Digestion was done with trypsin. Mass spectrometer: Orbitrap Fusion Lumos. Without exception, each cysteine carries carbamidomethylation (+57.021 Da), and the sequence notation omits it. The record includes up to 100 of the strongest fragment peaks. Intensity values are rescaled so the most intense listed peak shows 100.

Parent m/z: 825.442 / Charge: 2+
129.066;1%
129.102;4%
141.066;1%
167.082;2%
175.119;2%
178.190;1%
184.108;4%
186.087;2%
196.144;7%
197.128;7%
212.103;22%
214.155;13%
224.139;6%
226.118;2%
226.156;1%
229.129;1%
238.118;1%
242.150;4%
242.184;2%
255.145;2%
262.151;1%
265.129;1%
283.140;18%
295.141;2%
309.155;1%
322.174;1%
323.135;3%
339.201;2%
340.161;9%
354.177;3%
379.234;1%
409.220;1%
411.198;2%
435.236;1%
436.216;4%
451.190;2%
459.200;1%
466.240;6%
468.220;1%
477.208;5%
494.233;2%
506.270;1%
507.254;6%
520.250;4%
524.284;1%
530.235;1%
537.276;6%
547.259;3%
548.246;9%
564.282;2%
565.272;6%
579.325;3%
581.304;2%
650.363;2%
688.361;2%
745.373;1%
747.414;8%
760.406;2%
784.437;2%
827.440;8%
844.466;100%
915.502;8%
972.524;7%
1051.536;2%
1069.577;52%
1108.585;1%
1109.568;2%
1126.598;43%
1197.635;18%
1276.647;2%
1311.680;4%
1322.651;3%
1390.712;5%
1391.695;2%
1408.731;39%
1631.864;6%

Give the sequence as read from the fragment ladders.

The precursor is at m/z 825.442, its charge is 2+, and its neutral mass is 1648.869 Da.

Stepping through the y ions from the C-terminus, beginning from water plus a proton (19.018):
y1 175.119: +156.101 = R
y2 262.151: +87.032 = S
y3 409.220: +147.069 = F
y4 466.240: +57.020 = G
y5 579.325: +113.085 = L/I
y6 650.363: +71.038 = A
y7 747.414: +97.051 = P
y8 844.466: +97.052 = P
y9 915.502: +71.036 = A
y10 972.524: +57.022 = G
y11 1069.577: +97.053 = P
y12 1126.598: +57.021 = G
y13 1197.635: +71.037 = A
y14 1311.680: +114.045 = N
y15 1408.731: +97.051 = P
From the last y ion to the intact peptide (MH+): 241.15 = a mass that would fit L/I + Q

Here is the b series, read from the N-terminus and starting from a proton (1.007):
b2 242.150: +241.143 = a mass that would fit L/I + Q
b3 339.201: +97.051 = P
b5 524.284: +185.083 = a mass that would fit A + N, or G + Q
b6 581.304: +57.020 = G

From these steps alone: <gap 241.143>PNAGPGAPPALGFSR. Leu and Ile weigh the same, so both are written L.

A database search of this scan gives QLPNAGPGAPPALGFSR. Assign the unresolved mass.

The gap of 241.143 is QL, calculated 241.143.
The whole peptide comes to 1648.869 Da, against 1648.869 measured.

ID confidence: confident
Labelled peaks: 129.066 is AG internal, 175.119 is y1, 184.108 is PN-CO internal, 186.087 is NA internal, 212.103 is PN internal, 214.155 is a2, 224.139 is b2-H2O, 226.118 is AGP internal, 242.150 is b2, 262.151 is y2, 283.140 is PNA internal, 322.174 is b3-NH3, 339.201 is b3, 340.161 is PNAG internal, 379.234 is PPAL internal, 409.220 is y3, 435.236 is b4-H2O, 436.216 is b4-NH3, 466.240 is y4, 494.233 is PNAGPG internal, 506.270 is b5-H2O, 507.254 is b5-NH3, 524.284 is b5, 564.282 is b6-NH3, 579.325 is y5, 581.304 is b6, 650.363 is y6, 747.414 is y7, 827.440 is y8-NH3, 844.466 is y8, 915.502 is y9, 972.524 is y10, 1069.577 is y11, 1108.585 is y12-H2O, 1109.568 is y12-NH3, 1126.598 is y12, 1197.635 is y13, 1311.680 is y14, 1390.712 is y15-H2O, 1391.695 is y15-NH3, 1408.731 is y15